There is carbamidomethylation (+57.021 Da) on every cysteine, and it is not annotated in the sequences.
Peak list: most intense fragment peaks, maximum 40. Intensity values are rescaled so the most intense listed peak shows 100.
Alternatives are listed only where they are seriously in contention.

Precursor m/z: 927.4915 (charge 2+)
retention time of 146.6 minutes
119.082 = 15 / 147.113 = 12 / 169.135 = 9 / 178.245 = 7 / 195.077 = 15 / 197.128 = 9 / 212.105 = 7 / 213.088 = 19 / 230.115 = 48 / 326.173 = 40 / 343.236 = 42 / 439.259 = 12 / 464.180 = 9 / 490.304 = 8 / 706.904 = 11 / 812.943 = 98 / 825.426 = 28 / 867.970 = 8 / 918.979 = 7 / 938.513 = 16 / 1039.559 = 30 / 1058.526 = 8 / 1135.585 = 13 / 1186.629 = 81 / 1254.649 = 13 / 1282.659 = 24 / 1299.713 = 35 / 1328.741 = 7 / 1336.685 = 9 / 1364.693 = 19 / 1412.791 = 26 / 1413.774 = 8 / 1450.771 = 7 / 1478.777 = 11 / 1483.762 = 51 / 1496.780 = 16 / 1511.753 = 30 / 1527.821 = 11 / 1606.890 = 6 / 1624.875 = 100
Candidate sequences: no reliable match
Measured neutral mass: 1852.968 Da

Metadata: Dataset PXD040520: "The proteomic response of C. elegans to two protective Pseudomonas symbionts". Sample from Caenorhabditis elegans. Sample details: material: whole body; genotype: wild type; treatment: Pseudomonas lurida MYb11; time: 12 h post L4 (young adult); medium: peptone-free medium plates. The enzyme used for digestion was trypsin. Peptides were fragmented with HCD and the spectra were recorded on Orbitrap Fusion Lumos.